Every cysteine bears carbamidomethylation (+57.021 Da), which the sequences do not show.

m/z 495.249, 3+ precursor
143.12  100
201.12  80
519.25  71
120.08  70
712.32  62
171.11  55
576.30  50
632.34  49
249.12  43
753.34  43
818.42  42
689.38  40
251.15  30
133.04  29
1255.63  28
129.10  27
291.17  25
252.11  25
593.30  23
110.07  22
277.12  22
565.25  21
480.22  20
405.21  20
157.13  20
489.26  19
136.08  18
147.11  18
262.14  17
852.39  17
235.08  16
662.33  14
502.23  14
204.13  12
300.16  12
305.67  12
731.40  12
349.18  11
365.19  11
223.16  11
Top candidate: DLNHICVINNSGK
Posterior probability: 99%
Alternative assignments: nothing close
Mods: only the fixed ones
Molecular formula: C61H102N20O21S
Calculated monoisotopic mass: 1482.7249 Da
Intensity explained: 42%
Cleavages seen: 10 of 12
Source protein: Hypoxanthine phosphoribosyltransferase (NEMVEDRAFT_v1g131270, A7STM7)
Residues: 191-203
Protein's organism: Nematostella vectensis
Observed mass: 1482.725 Da
Stretches of unproven order: D1-L2, N3-H4
Matched peaks:
ion	m/z
imm(H)	110.07
y1-18	129.10
imm(C(cam))	133.04
y1	147.11
a2	201.12
y2	204.13
y3	291.17
int. LNH	365.19
y4	405.21
b4	480.22
y5-17	502.23
y5	519.25
b5	593.30
y6	632.34
y7	731.40
b6	753.34
b7	852.39
y11	1255.63

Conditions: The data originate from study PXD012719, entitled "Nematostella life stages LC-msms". The sample was prepared from Nematostella vectensis. Digestion was done with trypsin. The peptides were measured on Q Exactive. Peaks come from MaxQuant's processed lists, in which most multiply charged fragments are given as 1+.